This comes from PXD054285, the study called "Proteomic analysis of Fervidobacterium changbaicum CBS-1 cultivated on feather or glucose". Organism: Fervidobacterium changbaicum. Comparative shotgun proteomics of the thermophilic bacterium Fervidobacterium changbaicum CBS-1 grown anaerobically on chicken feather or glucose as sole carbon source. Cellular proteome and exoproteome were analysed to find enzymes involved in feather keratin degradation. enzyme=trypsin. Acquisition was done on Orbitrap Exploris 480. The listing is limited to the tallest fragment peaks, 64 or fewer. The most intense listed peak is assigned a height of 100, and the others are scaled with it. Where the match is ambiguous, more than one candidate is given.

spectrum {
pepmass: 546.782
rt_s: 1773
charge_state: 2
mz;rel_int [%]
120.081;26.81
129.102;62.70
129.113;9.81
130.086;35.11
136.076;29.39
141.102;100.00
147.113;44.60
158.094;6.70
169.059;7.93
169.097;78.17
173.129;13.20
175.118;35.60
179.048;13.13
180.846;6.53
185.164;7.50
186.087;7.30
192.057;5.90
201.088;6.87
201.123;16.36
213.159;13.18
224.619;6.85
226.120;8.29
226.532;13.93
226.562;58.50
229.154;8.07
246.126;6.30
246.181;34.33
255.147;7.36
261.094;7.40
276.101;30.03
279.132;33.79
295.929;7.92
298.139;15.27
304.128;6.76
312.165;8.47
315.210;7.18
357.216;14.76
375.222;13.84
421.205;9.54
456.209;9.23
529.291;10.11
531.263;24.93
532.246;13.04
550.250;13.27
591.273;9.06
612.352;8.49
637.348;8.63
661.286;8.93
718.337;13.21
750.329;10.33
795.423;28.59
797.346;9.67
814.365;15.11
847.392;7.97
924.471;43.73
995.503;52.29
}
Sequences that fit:
  PAEGTYVEVK - 99%
Calculated monoisotopic mass: 1091.5499 Da; Intensity explained: 55%; Backbone bonds with an ion: 7 of 9; Source protein: LuxR family transcriptional regulator (CBS1_07530, A0ABX5QSV3); Organism: Fervidobacterium changbaicum; Measured neutral mass: 1091.549 Da; Peptide ends: one end was not made by the enzyme; Residues the ladder does not order: G4-T5, Y6-V7
Peak labels: 147.113 y1 +K, 246.181 y2 +V, 375.222 y3 +E, 637.348 y5 +YV, 795.423 y7 +GT, 924.471 y8 +E, 995.503 y9 +A, 169.097 b2 +PA, 298.139 b3 +E, 456.209 b5 +GT, 718.337 b7 +YV, 847.392 b8 +E, 129.102 y1-H2O, 130.086 y1-NH3, 229.154 y2-NH3, 357.216 y3-H2O, 141.102 a2, 201.088 internal AE, 421.205 internal GTYV, 136.076 Y immonium